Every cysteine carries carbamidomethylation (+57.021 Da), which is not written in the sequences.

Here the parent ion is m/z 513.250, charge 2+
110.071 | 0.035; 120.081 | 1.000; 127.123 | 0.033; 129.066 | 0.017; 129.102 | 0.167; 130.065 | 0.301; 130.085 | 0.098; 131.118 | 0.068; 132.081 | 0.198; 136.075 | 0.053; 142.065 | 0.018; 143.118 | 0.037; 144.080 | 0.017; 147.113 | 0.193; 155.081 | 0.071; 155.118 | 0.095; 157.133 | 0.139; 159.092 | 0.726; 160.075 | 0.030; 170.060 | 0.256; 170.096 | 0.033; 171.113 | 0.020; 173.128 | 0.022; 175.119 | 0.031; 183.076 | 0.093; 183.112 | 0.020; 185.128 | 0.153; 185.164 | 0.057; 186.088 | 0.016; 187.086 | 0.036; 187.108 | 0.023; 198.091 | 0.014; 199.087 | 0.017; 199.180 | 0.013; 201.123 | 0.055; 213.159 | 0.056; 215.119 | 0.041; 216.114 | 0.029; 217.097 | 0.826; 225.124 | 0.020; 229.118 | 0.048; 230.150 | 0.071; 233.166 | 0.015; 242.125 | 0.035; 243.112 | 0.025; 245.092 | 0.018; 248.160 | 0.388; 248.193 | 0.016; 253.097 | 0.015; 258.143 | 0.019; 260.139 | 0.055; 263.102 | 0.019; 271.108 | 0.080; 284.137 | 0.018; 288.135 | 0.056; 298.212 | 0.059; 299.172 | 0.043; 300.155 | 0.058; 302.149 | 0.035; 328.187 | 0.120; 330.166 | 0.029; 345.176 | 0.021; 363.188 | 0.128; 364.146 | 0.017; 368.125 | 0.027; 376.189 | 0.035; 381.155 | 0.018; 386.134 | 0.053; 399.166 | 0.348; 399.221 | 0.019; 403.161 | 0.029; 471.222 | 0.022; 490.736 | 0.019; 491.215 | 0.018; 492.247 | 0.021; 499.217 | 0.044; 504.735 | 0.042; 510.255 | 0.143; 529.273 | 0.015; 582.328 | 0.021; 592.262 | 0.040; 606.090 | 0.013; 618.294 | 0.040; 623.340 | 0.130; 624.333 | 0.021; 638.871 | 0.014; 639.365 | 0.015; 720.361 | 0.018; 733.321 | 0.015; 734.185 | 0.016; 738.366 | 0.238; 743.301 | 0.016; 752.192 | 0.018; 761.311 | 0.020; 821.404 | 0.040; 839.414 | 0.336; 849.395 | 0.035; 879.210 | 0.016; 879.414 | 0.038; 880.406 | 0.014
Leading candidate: WTDLFDTK
Confidence in the match: 99%
Other candidates: nothing close
Mods: none
Molecular formula: C48H68N10O15
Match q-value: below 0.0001
From protein: Tripeptidyl-peptidase 2 (Tpp2, Q64514)
Neutral mass: 1024.485 Da
Labelled peaks:
m/z 120.081: F immonium
m/z 129.102: y1-H2O+
m/z 130.085: y1-NH3+
m/z 147.113: y1+
m/z 159.092: W immonium
m/z 201.123: internal-DL-CO
m/z 229.118: internal-DL
m/z 230.150: y2-H2O+
m/z 248.160: y2+
m/z 260.139: a2+
m/z 263.102: internal-FD
m/z 288.135: b2+
m/z 330.166: internal-TDL
m/z 345.176: y3-H2O+
m/z 363.188: y3+
m/z 376.189: internal-DLF
m/z 403.161: b3+
m/z 491.215: internal-DLFD
m/z 492.247: y4-H2O+
m/z 504.735: parent-NH3++
m/z 510.255: y4+
m/z 623.340: y5+
m/z 720.361: y6-H2O+
m/z 738.366: y6+
m/z 821.404: y7-H2O+
m/z 839.414: y7+

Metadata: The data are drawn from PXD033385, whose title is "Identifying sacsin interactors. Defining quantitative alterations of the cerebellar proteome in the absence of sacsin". The study covers Homo sapiens and Mus musculus. Recorded for this sample: strain: C57BL/6; material: cerebellum; genotype: Sacs knockout; extract: whole tissue lysate (8 M urea); method: Orbitrap Exploris 480. The enzyme used for digestion was trypsin. Fragmentation was carried out by HCD.